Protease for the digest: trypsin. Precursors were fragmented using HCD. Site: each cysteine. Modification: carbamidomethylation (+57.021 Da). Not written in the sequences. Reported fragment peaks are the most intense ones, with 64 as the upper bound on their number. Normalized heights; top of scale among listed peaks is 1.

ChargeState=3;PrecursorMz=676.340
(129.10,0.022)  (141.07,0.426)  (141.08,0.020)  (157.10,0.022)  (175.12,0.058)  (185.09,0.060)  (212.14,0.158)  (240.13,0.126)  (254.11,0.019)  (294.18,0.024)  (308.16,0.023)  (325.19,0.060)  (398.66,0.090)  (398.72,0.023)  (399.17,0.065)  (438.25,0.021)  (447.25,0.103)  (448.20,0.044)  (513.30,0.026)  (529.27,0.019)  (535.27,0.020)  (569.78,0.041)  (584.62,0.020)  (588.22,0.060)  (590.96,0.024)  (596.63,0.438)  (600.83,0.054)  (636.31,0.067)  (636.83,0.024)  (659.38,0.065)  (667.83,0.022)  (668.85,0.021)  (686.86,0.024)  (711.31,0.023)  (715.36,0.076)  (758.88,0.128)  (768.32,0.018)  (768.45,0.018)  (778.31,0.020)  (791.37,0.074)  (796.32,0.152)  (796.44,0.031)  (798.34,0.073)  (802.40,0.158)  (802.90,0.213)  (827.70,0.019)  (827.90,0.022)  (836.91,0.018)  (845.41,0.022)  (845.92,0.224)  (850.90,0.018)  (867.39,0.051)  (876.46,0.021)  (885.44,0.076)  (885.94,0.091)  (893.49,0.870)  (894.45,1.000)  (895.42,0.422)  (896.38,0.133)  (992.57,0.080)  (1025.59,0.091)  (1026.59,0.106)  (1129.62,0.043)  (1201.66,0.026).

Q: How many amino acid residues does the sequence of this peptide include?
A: 20 residues long.

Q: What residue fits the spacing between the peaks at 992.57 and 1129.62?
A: The difference is 137.05, which corresponds to histidine (H), residue mass 137.06.

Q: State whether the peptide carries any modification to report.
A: The answer is yes: carbamylation on the N-terminus.

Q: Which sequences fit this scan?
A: [+43.0058]-PVPSSSGGDAHVPHGSQVIR
Probability: 99%
Lower-ranked matches: none found

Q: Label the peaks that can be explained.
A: 141.07 (b1), 157.10 (internal PS-CO), 175.12 (y1), 185.09 (internal PS), 212.14 (a2), 240.13 (b2), 398.72 (y7(2+)), 438.25 (y8-H2O(2+)), 447.25 (y8(2+)), 596.63 (y18(3+)), 600.83 (y11(2+)), 659.38 (y6), 686.86 (y13(2+)), 715.36 (y14(2+)), 758.88 (y15(2+)), 796.44 (y7), 802.40 (y16(2+)), 802.90 (y16(2+) M+1), 836.91 (y17-H2O(2+)), 845.92 (y17(2+)), 876.46 (y8-NH3), 885.44 (y18-H2O(2+)), 885.94 (y18-NH3(2+)), 893.49 (y8), 894.45 (y18(2+)), 992.57 (y9), 1129.62 (y10)